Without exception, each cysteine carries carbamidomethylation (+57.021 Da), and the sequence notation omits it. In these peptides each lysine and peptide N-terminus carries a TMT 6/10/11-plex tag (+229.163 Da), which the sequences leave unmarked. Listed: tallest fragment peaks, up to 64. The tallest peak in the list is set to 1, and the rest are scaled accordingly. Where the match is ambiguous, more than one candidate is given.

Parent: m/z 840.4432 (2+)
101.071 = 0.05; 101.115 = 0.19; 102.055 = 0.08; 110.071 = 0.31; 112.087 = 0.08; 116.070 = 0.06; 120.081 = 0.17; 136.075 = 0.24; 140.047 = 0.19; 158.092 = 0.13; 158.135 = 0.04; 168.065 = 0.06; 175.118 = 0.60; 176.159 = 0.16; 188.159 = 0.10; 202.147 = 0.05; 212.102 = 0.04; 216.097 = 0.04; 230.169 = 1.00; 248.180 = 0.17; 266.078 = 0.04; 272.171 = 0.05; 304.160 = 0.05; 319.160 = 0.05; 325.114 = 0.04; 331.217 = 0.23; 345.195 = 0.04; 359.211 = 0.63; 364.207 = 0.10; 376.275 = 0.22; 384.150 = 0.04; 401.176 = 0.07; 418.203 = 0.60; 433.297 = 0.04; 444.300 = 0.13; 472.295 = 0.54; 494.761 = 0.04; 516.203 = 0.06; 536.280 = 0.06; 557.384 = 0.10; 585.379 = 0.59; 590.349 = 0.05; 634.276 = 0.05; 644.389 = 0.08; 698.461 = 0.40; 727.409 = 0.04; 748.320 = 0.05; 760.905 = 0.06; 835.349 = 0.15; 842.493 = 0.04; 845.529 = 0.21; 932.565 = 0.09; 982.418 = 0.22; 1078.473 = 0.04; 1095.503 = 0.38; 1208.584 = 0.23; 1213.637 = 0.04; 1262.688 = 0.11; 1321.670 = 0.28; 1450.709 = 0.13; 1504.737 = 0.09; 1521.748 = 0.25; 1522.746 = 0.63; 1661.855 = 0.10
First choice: ELILFSNTDNER
P(correct): 0.99
Modified residues: only the fixed ones; Formula: C70[13C]4H119N18[15N]O25; Calculated mass: 1678.8729 Da; Precursor mass error: -0.6 ppm; Explained intensity: 65%; Cleavages seen: 10 of 11; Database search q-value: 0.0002; Neutral mass: 1678.872 Da
Labelled peaks:
101.071 = 0.05 [unknown]; 101.115 = 0.19 [unknown]; 102.055 = 0.08 [immonium E]; 110.071 = 0.31 [unknown]; 112.087 = 0.08 [immonium R-NH3]; 116.070 = 0.06 [unknown]; 120.081 = 0.17 [immonium F]; 136.075 = 0.24 [unknown]; 140.047 = 0.19 [unknown]; 158.092 = 0.13 [y(1)-NH3]; 158.135 = 0.04 [unknown]; 168.065 = 0.06 [unknown]; 175.118 = 0.60 [y(1)]; 176.159 = 0.16 [unknown]; 188.159 = 0.10 [unknown]; 202.147 = 0.05 [unknown]; 212.102 = 0.04 [unknown]; 216.097 = 0.04 [int. NT]; 230.169 = 1.00 [cleaved tag]; 248.180 = 0.17 [unknown]; 266.078 = 0.04 [unknown]; 272.171 = 0.05 [unknown]; 304.160 = 0.05 [y(2)]; 319.160 = 0.05 [unknown]; 325.114 = 0.04 [unknown]; 331.217 = 0.23 [a(1)]; 345.195 = 0.04 [unknown]; 359.211 = 0.63 [b(1)]; 364.207 = 0.10 [unknown]; 376.275 = 0.22 [unknown]; 384.150 = 0.04 [unknown]; 401.176 = 0.07 [y(3)-NH3]; 418.203 = 0.60 [y(3)]; 433.297 = 0.04 [unknown]; 444.300 = 0.13 [a(2)]; 472.295 = 0.54 [b(2)]; 494.761 = 0.04 [unknown]; 516.203 = 0.06 [y(4)-NH3]; 536.280 = 0.06 [unknown]; 557.384 = 0.10 [a(3)]; 585.379 = 0.59 [b(3)]; 590.349 = 0.05 [unknown]; 634.276 = 0.05 [y(5)]; 644.389 = 0.08 [unknown]; 698.461 = 0.40 [b(4)]; 727.409 = 0.04 [unknown]; 748.320 = 0.05 [y(6)]; 760.905 = 0.06 [unknown]; 835.349 = 0.15 [y(7)]; 842.493 = 0.04 [unknown]; 845.529 = 0.21 [b(5)]; 932.565 = 0.09 [b(6)]; 982.418 = 0.22 [y(8)]; 1078.473 = 0.04 [y(9)-NH3]; 1095.503 = 0.38 [y(9)]; 1208.584 = 0.23 [y(10)]; 1213.637 = 0.04 [unknown]; 1262.688 = 0.11 [b(9)]; 1321.670 = 0.28 [y(11)]; 1450.709 = 0.13 [unknown]; 1504.737 = 0.09 [unknown]; 1521.748 = 0.25 [unknown]; 1522.746 = 0.63 [unknown]; 1661.855 = 0.10 [unknown]

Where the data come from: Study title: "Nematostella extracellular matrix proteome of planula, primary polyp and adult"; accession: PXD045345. organism=Nematostella vectensis. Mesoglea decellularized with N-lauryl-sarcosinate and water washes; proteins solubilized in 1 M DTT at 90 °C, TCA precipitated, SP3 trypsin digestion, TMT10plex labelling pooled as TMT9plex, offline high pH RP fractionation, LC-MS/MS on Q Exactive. Sample conditions: material: decellularized mesoglea (extracellular matrix). Proteins were cut into peptides with trypsin. Acquired on Q Exactive.